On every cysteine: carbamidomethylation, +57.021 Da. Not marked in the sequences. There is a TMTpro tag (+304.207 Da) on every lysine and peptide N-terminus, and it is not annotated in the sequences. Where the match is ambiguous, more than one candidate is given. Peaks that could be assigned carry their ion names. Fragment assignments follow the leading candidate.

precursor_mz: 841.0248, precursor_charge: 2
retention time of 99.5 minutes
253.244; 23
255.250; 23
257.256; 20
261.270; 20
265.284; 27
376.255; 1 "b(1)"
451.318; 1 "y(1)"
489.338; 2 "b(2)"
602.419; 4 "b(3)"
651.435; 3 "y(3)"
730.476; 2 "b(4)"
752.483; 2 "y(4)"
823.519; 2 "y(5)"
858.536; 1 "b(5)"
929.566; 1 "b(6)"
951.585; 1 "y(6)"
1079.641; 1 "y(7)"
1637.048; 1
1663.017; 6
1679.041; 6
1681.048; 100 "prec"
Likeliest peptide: ALIQQATTVK (very likely)
Chemical formula: C63[13C]14H135N15[15N]4O21 | Calculated mass: 1680.0431 Da | Neutral mass: 1680.035 Da | Order not shown by the fragments: T8-V9

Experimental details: Organism of origin: Cricetulus griseus. The sample: run type: fraction series; strain: CHO-K1 GS; material: cells; extract: tryptic peptides, high pH reversed-phase fraction; fraction: fraction 4. Cleavage enzyme: trypsin. Acquisition instrument: timsTOF Pro.